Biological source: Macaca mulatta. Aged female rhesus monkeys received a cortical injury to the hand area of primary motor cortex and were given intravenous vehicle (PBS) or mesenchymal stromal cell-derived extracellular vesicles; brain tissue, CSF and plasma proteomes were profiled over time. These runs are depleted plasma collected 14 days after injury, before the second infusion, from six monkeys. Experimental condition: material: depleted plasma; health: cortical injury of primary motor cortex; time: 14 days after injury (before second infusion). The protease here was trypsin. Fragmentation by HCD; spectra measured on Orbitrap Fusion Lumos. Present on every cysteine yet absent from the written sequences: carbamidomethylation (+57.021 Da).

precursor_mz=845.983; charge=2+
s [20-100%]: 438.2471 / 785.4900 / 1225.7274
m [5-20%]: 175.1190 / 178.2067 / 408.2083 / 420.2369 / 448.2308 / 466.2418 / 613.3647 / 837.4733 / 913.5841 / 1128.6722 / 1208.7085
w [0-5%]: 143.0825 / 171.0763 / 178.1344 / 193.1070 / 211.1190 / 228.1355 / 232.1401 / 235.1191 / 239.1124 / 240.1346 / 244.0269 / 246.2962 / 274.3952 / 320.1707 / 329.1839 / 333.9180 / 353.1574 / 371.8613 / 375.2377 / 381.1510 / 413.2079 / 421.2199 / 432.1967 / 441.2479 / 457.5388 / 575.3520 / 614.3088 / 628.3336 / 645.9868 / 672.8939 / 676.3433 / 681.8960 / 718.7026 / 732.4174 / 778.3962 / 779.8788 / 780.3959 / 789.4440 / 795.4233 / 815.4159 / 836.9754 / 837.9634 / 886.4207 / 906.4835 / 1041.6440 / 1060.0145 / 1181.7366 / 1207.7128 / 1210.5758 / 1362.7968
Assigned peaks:
mz,ion
175.12,y1 +R
375.24,y3 +TV
575.35,y5 +SI
785.49,y7 +PL
913.58,y8 +K
1041.64,y9 +Q
1128.67,y10 +S
1225.73,y11 +P
613.36,y11 2+
1362.80,y12 +H
681.90,y12 2+
732.42,y13 2+ +T
789.44,y14 2+ +N
228.14,b2 +IN
329.18,b3 +T
466.24,b4 +H
778.40,b7 +PSQ
906.48,b8 +K
1207.71,y11-H2O
1208.71,y11-NH3
672.89,y12-H2O 2+
448.23,b4-H2O
438.25,a4
836.98,precursor-H2O 2+
837.47,precursor-NH3 2+
211.12,int. TH-CO
235.12,int. HP
239.11,int. TH
353.16,int. NTH
441.25,int. PSQK
Best match: INTHPSQKPLSITVR, very strong, 99%
Theoretical neutral mass: 1689.9526 Da; Matched intensity: 75%; Bonds covered: 11 of 14; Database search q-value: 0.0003; Precursor neutral mass: 1689.951 Da; Residues whose order the peaks leave open: P9-L10, S11-I12, T13-V14